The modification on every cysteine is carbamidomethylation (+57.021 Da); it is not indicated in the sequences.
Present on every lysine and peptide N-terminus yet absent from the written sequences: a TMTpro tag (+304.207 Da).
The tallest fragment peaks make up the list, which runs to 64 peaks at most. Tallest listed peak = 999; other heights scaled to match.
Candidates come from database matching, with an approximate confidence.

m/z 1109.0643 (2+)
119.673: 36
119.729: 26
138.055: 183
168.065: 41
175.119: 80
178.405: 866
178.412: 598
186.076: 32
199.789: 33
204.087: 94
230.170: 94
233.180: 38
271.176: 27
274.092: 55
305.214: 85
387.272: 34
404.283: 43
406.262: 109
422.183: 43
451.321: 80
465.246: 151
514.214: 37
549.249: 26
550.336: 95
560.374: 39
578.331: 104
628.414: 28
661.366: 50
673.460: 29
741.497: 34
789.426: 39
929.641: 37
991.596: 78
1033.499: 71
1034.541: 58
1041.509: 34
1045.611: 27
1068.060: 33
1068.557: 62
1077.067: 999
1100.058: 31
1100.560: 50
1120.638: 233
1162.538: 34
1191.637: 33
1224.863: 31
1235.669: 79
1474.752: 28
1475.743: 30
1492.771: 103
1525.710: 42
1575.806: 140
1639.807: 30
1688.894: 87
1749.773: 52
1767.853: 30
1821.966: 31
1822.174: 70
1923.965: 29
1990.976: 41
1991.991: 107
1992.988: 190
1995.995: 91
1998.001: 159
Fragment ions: 175.119 -> y1 | 271.176 -> y2-NH3 | 305.214 -> whole tag | 387.272 -> y3 | 465.246 -> b1 | 550.336 -> a2 | 578.331 -> b2 | 628.414 -> y5 | 661.366 -> b3-CH4SO | 741.497 -> y6 | 789.426 -> b4-CH4SO | 991.596 -> y8 | 1033.499 -> b6-CH4SO | 1077.067 -> precursor-CH4SO^2 | 1100.058 -> precursor-H2O^2 | 1100.560 -> precursor-NH3^2 | 1120.638 -> y9 | 1162.538 -> b7-CH4SO | 1235.669 -> y10 | 1474.752 -> y12-H2O | 1475.743 -> y12-NH3 | 1492.771 -> y12 | 1575.806 -> y13-CH4SO | 1639.807 -> y13 | 1688.894 -> y14-CH4SO
Sequence: CIM[Oxidation]QEDESYLLQVLR (99%)
Mods: oxidation on M3; Monoisotopic mass: 2216.1142 Da; Matched intensity: 43%; Bond coverage: 10 of 14; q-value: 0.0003; From protein: GTPase-activating protein and VPS9 domain-containing protein 1 (GAPVD1, Q14C86); Neutral mass: 2216.114 Da

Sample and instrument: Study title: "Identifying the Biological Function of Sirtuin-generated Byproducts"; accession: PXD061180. The sample was obtained from Homo sapiens. Recorded for this sample: strain: HCT116; material: cell lysate; extract: soluble fraction after 48-58 °C heat gradient; multiplexed treatments: water control, O-acetyl-ADP-ribose, ADP-ribose, nicotinamide, NAD, AMP (1 mM each). The digest was prepared with trypsin. Instrument: Orbitrap Fusion Lumos; fragmentation: HCD.